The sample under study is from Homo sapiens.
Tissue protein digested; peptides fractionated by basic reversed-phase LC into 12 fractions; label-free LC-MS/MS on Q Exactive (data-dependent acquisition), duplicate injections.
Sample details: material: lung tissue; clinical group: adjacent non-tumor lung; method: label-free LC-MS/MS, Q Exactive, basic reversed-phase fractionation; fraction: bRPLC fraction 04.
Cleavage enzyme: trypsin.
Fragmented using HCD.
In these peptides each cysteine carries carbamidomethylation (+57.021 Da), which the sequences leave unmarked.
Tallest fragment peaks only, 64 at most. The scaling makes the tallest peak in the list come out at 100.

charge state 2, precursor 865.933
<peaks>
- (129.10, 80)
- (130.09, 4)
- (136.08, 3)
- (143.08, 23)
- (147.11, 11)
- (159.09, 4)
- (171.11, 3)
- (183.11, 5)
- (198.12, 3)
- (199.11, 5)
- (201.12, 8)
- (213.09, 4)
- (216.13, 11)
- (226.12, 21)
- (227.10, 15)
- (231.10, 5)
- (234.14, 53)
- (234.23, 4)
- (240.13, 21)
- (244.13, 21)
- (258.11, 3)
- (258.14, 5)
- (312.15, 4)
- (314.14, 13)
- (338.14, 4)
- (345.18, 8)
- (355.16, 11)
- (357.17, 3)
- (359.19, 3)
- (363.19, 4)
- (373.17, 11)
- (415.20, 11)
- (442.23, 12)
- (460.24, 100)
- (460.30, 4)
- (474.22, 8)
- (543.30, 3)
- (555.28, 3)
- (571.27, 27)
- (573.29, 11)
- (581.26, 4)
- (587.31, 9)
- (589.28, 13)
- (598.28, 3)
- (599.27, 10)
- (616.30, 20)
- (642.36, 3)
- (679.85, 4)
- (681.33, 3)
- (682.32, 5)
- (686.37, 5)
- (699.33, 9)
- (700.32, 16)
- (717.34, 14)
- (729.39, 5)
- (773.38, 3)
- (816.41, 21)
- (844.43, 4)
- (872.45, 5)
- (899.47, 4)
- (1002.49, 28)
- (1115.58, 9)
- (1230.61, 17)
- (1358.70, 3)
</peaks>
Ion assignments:
- y1 +K, 147.11
- y2 +S, 234.14
- y3 +E, 363.19
- y4 +P, 460.24
- y5 +E, 589.28
- y6 +Q, 717.34
- y7 +V, 816.41
- y8 +W, 1002.49
- y9 +I, 1115.58
- y10 +D, 1230.61
- y11 +K, 1358.70
- y11(2+), 679.85
- b1 +(+43.01)-V, 143.08
- b2 +T, 244.13
- b3 +E, 373.17
- b5 +KD, 616.30
- b6 +I, 729.39
- y1-H2O, 129.10
- y1-NH3, 130.09
- y4-H2O, 442.23
- y5-H2O, 571.27
- y6-H2O, 699.33
- y6-NH3, 700.32
- b2-H2O, 226.12
- b3-H2O, 355.16
- b5-H2O, 598.28
- b5-NH3, 599.27
- a2, 216.13
- a3, 345.18
- internal EP-CO, 199.11
- internal TE-H2O, 213.09
- internal EP, 227.10
- internal TE, 231.10
- internal EK-H2O, 240.13
- internal QE, 258.11
- internal EK, 258.14
- internal PES, 314.14
- internal TEK, 359.19
- internal DIW, 415.20
- internal TEKD, 474.22
- internal KDIW, 543.30
- imm(W), 159.09
Peptide: (+43.01)-VTEKDIWVQEPESK [99%]
PTMs: carbamylation on the N-terminus
Formula: C76H119N19O27
Matched intensity: 87%
From protein: Amine oxidase [flavin-containing] A (MAOA, P21397)
Location: 466-479
Species: Homo sapiens
Precursor neutral mass: 1729.851 Da
Residues the ladder does not order: none